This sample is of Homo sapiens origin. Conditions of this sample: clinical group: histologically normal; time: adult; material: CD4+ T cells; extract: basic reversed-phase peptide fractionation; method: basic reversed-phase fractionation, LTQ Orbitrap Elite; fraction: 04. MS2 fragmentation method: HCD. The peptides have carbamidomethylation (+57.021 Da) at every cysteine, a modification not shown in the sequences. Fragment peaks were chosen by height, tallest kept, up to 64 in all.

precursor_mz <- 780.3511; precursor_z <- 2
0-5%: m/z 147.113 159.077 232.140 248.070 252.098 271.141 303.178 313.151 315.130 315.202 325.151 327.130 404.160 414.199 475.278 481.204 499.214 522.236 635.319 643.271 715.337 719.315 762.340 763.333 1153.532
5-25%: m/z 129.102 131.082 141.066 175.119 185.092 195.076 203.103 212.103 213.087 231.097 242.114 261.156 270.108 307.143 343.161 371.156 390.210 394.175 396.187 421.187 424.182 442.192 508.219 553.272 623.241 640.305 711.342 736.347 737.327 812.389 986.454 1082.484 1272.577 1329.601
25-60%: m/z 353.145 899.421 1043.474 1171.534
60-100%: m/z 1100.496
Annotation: {"y1": 175.119, "y2": 232.140, "y3": 303.178, "y4": 390.210, "y5": 553.272, "y6": 640.305, "y7": 711.342, "y8": 812.389, "y9": 899.421, "y10": 986.454, "y11": 1043.474, "y11++": 522.236, "y12": 1100.496, "y13": 1171.534, "y14": 1272.577, "y15": 1329.601, "b2": 231.097, "y12-H2O": 1082.484, "y13-H2O": 1153.532, "b2-H2O": 213.087, "b3-H2O": 270.108, "b4-H2O": 371.156, "b5-H2O": 442.192, "b6-H2O": 499.214, "b8-H2O": 643.271, "a2": 203.103, "TG-CO internal": 131.082, "TG-H2O internal": 141.066, "TG internal": 159.077}
First choice: ETGTAGGSSTASYSAGR
Confidence: almost certain
Also possible: none close
Chemical formula: C61H98N20O28 | Error: +1.1 ppm | Explained intensity: 65% | Bonds covered: 15 of 16 | Organism: Homo sapiens | Neutral mass: 1558.688 Da | Order taken from the database: E1-T2